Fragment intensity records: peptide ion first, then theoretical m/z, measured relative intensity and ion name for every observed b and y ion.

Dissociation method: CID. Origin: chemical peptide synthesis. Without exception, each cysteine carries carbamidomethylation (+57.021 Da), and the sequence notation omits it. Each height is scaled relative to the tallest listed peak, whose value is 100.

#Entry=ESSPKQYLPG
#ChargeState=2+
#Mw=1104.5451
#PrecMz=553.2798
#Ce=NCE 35
# m/z,int,annotation
173.092,40,y2
217.082,1,b2
286.176,2,y3
304.114,1,b3
353.200,1,y6++
401.167,1,b4
401.727,1,y7++
410.695,1,b7++
445.243,1,y8++
449.239,1,y4
467.237,7,b8++
488.759,1,y9++
515.764,5,b9++
529.262,1,b5
577.298,1,y5
657.320,1,b6
705.393,1,y6
802.446,4,y7
820.384,2,b7
889.478,1,y8
933.468,100,b8
//

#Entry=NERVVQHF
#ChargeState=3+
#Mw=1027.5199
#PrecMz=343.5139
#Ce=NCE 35
# m/z,int,annotation
152.076,1,y2++
166.086,11,y1
200.601,3,b3++
216.106,13,y3++
244.093,11,b2
250.135,6,b4++
265.640,49,y4++
299.669,23,b5++
303.145,7,y2
315.174,13,y5++
363.698,1,b6++
393.224,100,y6++
400.194,6,b3
431.204,84,y3
432.228,38,b7++
457.746,84,y7++
499.262,19,b4
530.272,15,y4
598.331,1,b5
629.341,4,y5
726.389,3,b6
863.448,1,b7
//

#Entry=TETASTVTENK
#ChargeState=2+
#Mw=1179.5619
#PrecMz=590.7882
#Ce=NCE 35
# m/z,int,annotation
231.098,28,b2
261.156,6,y2
295.661,1,y5++
332.145,8,b3
346.185,1,y6++
389.701,1,y7++
390.198,6,y3
403.182,7,b4
425.219,1,y8++
475.743,7,y9++
490.214,5,b5
491.246,30,y4
540.264,1,y10++
590.314,1,y5
690.330,9,b7
691.362,18,y6
778.394,38,y7
791.378,3,b8
849.431,23,y8
920.421,3,b9
950.479,100,y9
1034.464,2,b10
1079.521,1,y10
//

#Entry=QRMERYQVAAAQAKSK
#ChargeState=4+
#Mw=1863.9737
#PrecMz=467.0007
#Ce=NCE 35
# m/z,int,annotation
143.087,1,b2++
145.097,1,y4+++
147.113,3,y1
217.142,4,y4++
234.145,4,y2
234.455,4,b5+++
235.141,1,y7+++
258.820,1,y8+++
273.129,2,b4++
281.171,2,y5++
285.167,2,b2
288.810,1,b6+++
316.690,8,y6++
331.496,5,b7+++
351.179,3,b5++
352.208,6,y7++
362.240,7,y3
364.519,5,b8+++
387.727,5,y8++
388.198,5,b9+++
388.884,4,y11+++
411.877,6,b10+++
416.207,5,b3
432.711,5,b6++
433.277,29,y4
435.556,7,b11+++
437.261,5,y9++
440.918,9,y12+++
478.242,2,b12+++
483.932,4,y13+++
496.740,31,b7++
501.921,3,b13+++
527.612,12,y14+++
544.619,17,b14+++
545.250,10,b4
546.274,56,b8++
561.336,17,y5
573.630,21,b15+++
579.646,20,y15+++
581.793,54,b9++
582.822,12,y11++
617.311,100,b10++
632.373,10,y6
652.830,57,b11++
701.351,1,b5
703.410,9,y7
716.859,6,b12++
725.394,1,y13++
752.378,8,b13++
774.447,2,y8
816.425,5,b14++
864.414,1,b6
873.515,1,y9
992.473,1,b7
1001.574,1,y10
//

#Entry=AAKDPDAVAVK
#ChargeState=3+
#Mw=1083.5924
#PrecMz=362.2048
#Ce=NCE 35
# m/z,int,annotation
123.594,1,y2++
136.092,1,b3++
143.081,18,b2
147.113,5,y1
159.113,1,y3++
193.605,1,b4++
208.647,13,y4++
242.132,2,b5++
244.166,12,y5++
246.181,6,y2
271.176,1,b3
299.645,45,b6++
317.218,100,y3
335.164,29,b7++
350.205,19,y7++
384.698,12,b8++
386.203,8,b4
416.287,37,y4
420.217,6,b9++
469.751,3,b10++
471.766,86,y9++
483.256,1,b5
487.324,30,y5
507.285,30,y10++
598.283,14,b6
602.351,1,y6
669.320,23,b7
699.404,1,y7
768.389,1,b8
814.430,1,y8
839.426,1,b9
//

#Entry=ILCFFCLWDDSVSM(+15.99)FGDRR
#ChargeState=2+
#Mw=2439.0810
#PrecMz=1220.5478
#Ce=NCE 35
# m/z,int,annotation
387.206,4,b3
446.247,1,y3
534.274,6,b4
593.269,4,y10++
650.337,5,y5
681.343,17,b5
743.823,2,y12++
797.372,5,y6
800.365,1,y13++
841.374,33,b6
880.380,6,y14++
884.404,4,y7
953.914,2,y15++
954.458,55,b7
983.473,7,y8
1027.448,21,y16++
1070.505,100,y9
1107.464,12,y17++
1133.492,4,b18++
1140.537,45,b8
1164.006,2,y18++
1185.532,80,y10
1255.564,49,b9
1300.559,2,y11
1370.591,59,b10
1457.623,3,b11
1486.638,2,y12
1556.691,6,b12
1643.723,3,b13
1759.753,1,y14
1790.759,1,b14
1906.821,1,y15
1937.827,1,b15
1994.849,1,b16
//

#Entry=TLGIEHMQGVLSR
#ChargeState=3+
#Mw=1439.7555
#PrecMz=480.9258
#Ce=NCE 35
# m/z,int,annotation
175.119,1,y1
188.121,1,y3++
215.139,6,b2
262.151,1,y2
266.166,1,y5++
272.160,1,b3
326.177,1,b6++
330.195,1,y6++
375.235,1,y3
385.245,1,b4
391.697,1,b7++
395.716,1,y7++
455.726,1,b8++
464.245,1,y8++
474.303,1,y4
484.237,1,b9++
514.287,1,b5
528.766,3,y9++
531.325,1,y5
533.771,1,b10++
585.308,2,y10++
590.313,1,b11++
613.819,100,y11++
651.346,1,b6
659.383,1,y6
670.361,2,y12++
782.387,1,b7
790.424,1,y7
910.445,1,b8
927.483,1,y8
967.467,1,b9
1066.535,1,b10
1169.609,1,y10
1179.619,1,b11
1226.631,1,y11
//

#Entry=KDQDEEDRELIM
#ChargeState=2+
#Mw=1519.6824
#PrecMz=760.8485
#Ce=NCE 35
# m/z,int,annotation
244.129,2,b2
263.142,1,y2
372.188,1,b3
373.154,1,b6++
376.226,1,y3
453.223,1,y7++
487.215,8,b4
505.269,1,y4
508.718,1,b8++
573.239,6,b9++
575.258,1,y9++
616.257,12,b5
629.781,43,b10++
639.288,1,y10++
661.370,14,y5
686.323,100,b11++
745.300,3,b6
776.397,6,y6
860.327,11,b7
905.440,4,y7
1016.428,4,b8
1034.482,15,y8
1145.471,2,b9
1149.509,4,y9
1258.555,5,b10
1277.568,5,y10
1371.639,1,b11
1392.595,12,y11
//

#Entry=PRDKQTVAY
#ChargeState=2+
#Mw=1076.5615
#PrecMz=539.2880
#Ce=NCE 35
# m/z,int,annotation
182.081,11,y1
249.145,1,b4++
253.118,19,y2
254.161,12,b2
313.174,7,b5++
352.187,2,y3
355.198,4,y6++
363.698,9,b6++
369.188,14,b3
413.233,82,b7++
448.751,100,b8++
453.234,2,y4
490.762,2,y8++
497.283,14,b4
581.293,2,y5
625.342,26,b5
709.388,7,y6
726.389,9,b6
824.415,5,y7
825.458,35,b7
896.495,4,b8
980.516,1,y8
//

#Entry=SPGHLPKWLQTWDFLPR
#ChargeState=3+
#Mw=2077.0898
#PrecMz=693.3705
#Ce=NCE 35
# m/z,int,annotation
242.114,5,b3
272.172,15,y2
295.158,4,b6++
324.179,5,y5++
359.206,5,b7++
379.172,11,b4
385.256,9,y3
417.219,9,y6++
452.245,10,b8++
492.257,38,b5
508.787,18,b9++
532.324,58,y4
572.817,36,b10++
588.314,14,y9++
589.309,15,b6
623.341,28,b11++
647.351,84,y5
716.380,22,b12++
717.404,17,b7
745.401,17,y11++
773.894,43,b13++
793.928,100,y12++
833.430,55,y6
847.428,16,b14++
850.470,56,y13++
903.484,13,b8
903.970,28,b15++
918.999,28,y14++
934.478,57,y7
947.510,38,y15++
952.496,14,b16++
1016.568,11,b9
1062.537,20,y8
1144.626,9,b10
1175.621,8,y9
1245.674,2,b11
1361.700,3,y10
1693.849,1,b14
1806.933,1,b15
//

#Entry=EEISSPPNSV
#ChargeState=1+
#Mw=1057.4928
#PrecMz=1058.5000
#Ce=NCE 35
# m/z,int,annotation
372.177,1,b3
416.214,2,y4
459.209,1,b4
513.267,100,y5
546.241,1,b5
600.299,12,y6
643.293,1,b6
687.331,10,y7
740.346,1,b7
800.415,8,y8
854.389,4,b8
929.457,1,y9
941.421,7,b9
//

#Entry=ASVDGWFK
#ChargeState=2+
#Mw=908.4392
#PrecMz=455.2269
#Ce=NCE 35
# m/z,int,annotation
147.113,3,y1
159.076,22,b2
258.145,4,b3
269.145,1,y4++
294.181,8,y2
373.172,15,b4
376.192,38,y6++
419.708,11,y7++
430.193,1,b5
480.261,3,y3
537.282,29,y4
616.273,2,b6
652.309,87,y5
751.377,100,y6
763.341,3,b7
838.409,11,y7
//